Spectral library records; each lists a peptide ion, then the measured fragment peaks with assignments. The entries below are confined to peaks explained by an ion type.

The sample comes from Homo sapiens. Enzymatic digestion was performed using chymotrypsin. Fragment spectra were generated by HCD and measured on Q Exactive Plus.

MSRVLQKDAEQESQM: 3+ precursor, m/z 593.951
101.071 ... 55 = imm Q
102.055 ... 30 = imm E
104.053 ... 50 = imm M
150.058 ... 100 = y1
229.118 ... 9 = b4-NH3^2
260.106 ... 25 = y2-H2O
261.089 ... 46 = y2-NH3
278.117 ... 10 = y2
348.121 ... 23 = y3-NH3
375.178 ... 15 = b3
474.248 ... 13 = b4
479.760 ... 12 = b8^2
515.281 ... 10 = b9^2
570.790 ... 8 = b10-H2O^2
579.800 ... 22 = b10^2
587.334 ... 44 = b5
634.820 ... 15 = b11-H2O^2
635.316 ... 15 = b11-NH3^2
643.830 ... 29 = b11^2
699.344 ... 12 = b12-H2O^2
699.840 ... 23 = b12-NH3^2
708.352 ... 31 = b12^2
715.391 ... 62 = b6
742.862 ... 23 = b13-H2O^2
751.865 ... 23 = b13^2
807.389 ... 14 = b14-NH3^2
816.396 ... 14 = y14-NH3^2
Assignment confidence: 99%

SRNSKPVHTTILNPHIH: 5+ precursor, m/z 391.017
110.071 ... 100 = imm H
156.076 ... 21 = y1
227.114 ... 6 = b2-NH3
244.140 ... 5 = b2
251.150 ... 10 = y2-H2O
252.139 ... 24 = y4^2
269.160 ... 12 = y2
278.646 ... 4 = b5-NH3^2
302.834 ... 7 = b8^3
348.203 ... 4 = internal-PHI
358.184 ... 10 = b3
385.219 ... 8 = b7^2
387.416 ... 13 = precursor-H2O^5
387.615 ... 12 = precursor-NH3^5
387.816 ... 8 = precursor-NH3^5 M+1
406.219 ... 13 = y3
417.220 ... 13 = a4
427.203 ... 4 = b4-H2O
445.212 ... 14 = b4
453.748 ... 16 = b8^2
460.254 ... 3 = y12^3
462.244 ... 8 = internal-LNPH
503.271 ... 22 = y4
545.790 ... 9 = b10-H2O^2
554.793 ... 6 = b10^2
573.307 ... 7 = b5
602.333 ... 11 = b11-H2O^2
611.337 ... 9 = b11^2
617.314 ... 5 = y5
658.872 ... 3 = b12-H2O^2
730.399 ... 8 = y6
Assignment confidence: 99%

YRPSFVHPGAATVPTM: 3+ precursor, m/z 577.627
104.053 ... 15 = imm M
110.071 ... 28 = imm H
120.081 ... 28 = imm F
136.076 ... 32 = imm Y
150.058 ... 28 = y1
171.113 ... 16 = internal-PT-CO
199.107 ... 26 = internal-PT
251.107 ... 14 = y2
330.146 ... 15 = y3-H2O
348.156 ... 36 = y3
444.228 ... 21 = b7^2
556.783 ... 27 = b10^2
592.304 ... 23 = b11^2
633.822 ... 100 = b12-H2O^2
642.823 ... 38 = b12^2
683.349 ... 32 = b13-H2O^2
692.358 ... 16 = b13^2
692.857 ... 21 = b13^2 M+1
750.388 ... 17 = b6
887.443 ... 54 = b7
Assignment confidence: 99%

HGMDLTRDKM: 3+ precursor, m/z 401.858
104.053 ... 28 = imm M
110.071 ... 100 = imm H
150.058 ... 21 = y1
167.092 ... 4 = a2
195.088 ... 20 = b2
304.096 ... 5 = internal-GMD
308.117 ... 4 = b3-H2O
326.128 ... 4 = b3
382.209 ... 6 = y6^2
396.181 ... 8 = precursor-NH3^3
439.716 ... 4 = y7^2
441.154 ... 26 = b4
463.710 ... 16 = b8^2
501.277 ... 6 = internal-TRDK
505.239 ... 3 = y8^2
519.245 ... 4 = b9-NH3^2
527.758 ... 14 = b9^2
532.252 ... 3 = y4-NH3
533.750 ... 5 = y9^2
549.279 ... 4 = y4
554.236 ... 5 = b5
633.295 ... 3 = y5-NH3
650.330 ... 9 = y5
763.409 ... 4 = y6
878.438 ... 12 = y7
Assignment confidence: 99%

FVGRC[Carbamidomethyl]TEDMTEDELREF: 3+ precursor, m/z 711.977
102.055 ... 11 = imm E
104.053 ... 10 = imm M
120.081 ... 100 = imm F
166.086 ... 15 = y1
219.149 ... 22 = a2
247.143 ... 7 = b2
277.116 ... 7 = y2-H2O
451.232 ... 9 = y3
483.209 ... 10 = b8^2
510.730 ... 10 = y8-H2O^2
564.313 ... 16 = y4
590.246 ... 5 = b10-H2O^2
693.352 ... 15 = y5
808.379 ... 26 = y6
822.393 ... 4 = a7
850.383 ... 5 = b7
919.405 ... 6 = y7-H2O
920.394 ... 6 = b15^2
935.384 ... 5 = y15-H2O^2
937.422 ... 21 = y7
944.388 ... 15 = y15^2
965.413 ... 26 = b8
1038.472 ... 18 = y8
1096.449 ... 7 = b9
1169.504 ... 4 = y9
Assignment confidence: 99%

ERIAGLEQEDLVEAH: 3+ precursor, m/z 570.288
101.071 ... 18 = imm Q
102.055 ... 50 = a1
110.071 ... 48 = imm H
129.066 ... 11 = internal-AG
143.118 ... 5 = internal-GL-CO
156.077 ... 84 = y1
171.112 ... 4 = internal-GL
201.123 ... 26 = internal-DL-CO
209.103 ... 7 = y2-H2O
213.160 ... 4 = internal-LV
217.081 ... 7 = internal-ED-CO
227.114 ... 46 = y2
229.119 ... 17 = internal-DL
240.098 ... 24 = internal-EQ-H2O
242.149 ... 4 = internal-IAG
243.134 ... 4 = internal-LE
245.077 ... 5 = internal-ED
258.108 ... 17 = internal-EQ
286.151 ... 8 = b2
300.154 ... 6 = internal-GLE
328.186 ... 5 = internal-DLV
338.145 ... 19 = y3-H2O
355.125 ... 4 = internal-QED-H2O
356.156 ... 49 = y3
373.137 ... 7 = internal-QED
385.214 ... 11 = b7^2
399.235 ... 5 = b3
449.241 ... 4 = b8^2
455.224 ... 57 = y4
461.716 ... 16 = y8-H2O^2
470.271 ... 14 = b4
509.281 ... 10 = b5-H2O
527.294 ... 54 = b5
612.382 ... 32 = a6
622.366 ... 17 = b6-H2O
640.377 ... 100 = b6
683.335 ... 43 = y6
741.424 ... 19 = a7
751.406 ... 7 = b7-H2O
769.419 ... 78 = b7
794.368 ... 8 = y7-H2O
812.375 ... 24 = y7
869.482 ... 4 = a8
897.479 ... 20 = b8
923.411 ... 12 = y8-NH3
940.433 ... 6 = y8
1141.546 ... 14 = b10
Assignment confidence: 99%